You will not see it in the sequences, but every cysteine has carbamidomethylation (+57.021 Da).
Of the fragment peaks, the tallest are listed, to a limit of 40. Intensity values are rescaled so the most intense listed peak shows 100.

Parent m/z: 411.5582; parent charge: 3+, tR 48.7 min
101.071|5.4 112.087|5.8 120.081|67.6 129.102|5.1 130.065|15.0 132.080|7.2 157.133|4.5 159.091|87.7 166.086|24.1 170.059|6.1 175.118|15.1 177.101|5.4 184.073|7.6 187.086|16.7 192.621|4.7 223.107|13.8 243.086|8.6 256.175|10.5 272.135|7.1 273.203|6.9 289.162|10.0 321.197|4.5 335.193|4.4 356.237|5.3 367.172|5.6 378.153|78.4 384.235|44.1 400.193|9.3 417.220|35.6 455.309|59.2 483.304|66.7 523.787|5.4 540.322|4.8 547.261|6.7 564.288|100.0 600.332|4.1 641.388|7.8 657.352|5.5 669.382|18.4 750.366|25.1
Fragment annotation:
y4 564.288
imm W 159.091
imm F 120.081
y3 417.220
y5 750.366
y1 175.118
y2 289.162
y3-NH3 400.193
y2-NH3 272.135
y4-NH3 547.261
imm R-NH3 112.087
y5-NH3^2 367.172
imm Q 101.071
Best candidate: (carb)-VIQVWFQNR (confident)
PTMs: carbamylation on the N-terminus | Elemental formula: C57H85N17O14 | Matched intensity: 46% | Precursor neutral mass: 1231.653 Da | Residues whose order the peaks leave open: V1-V4

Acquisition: Sample species: Homo sapiens. The sample: strain: HCC1143; material: cells; extract: HLA class I bound peptides (immunoprecipitation); method: Q Exactive. Fragmentation was done with HCD.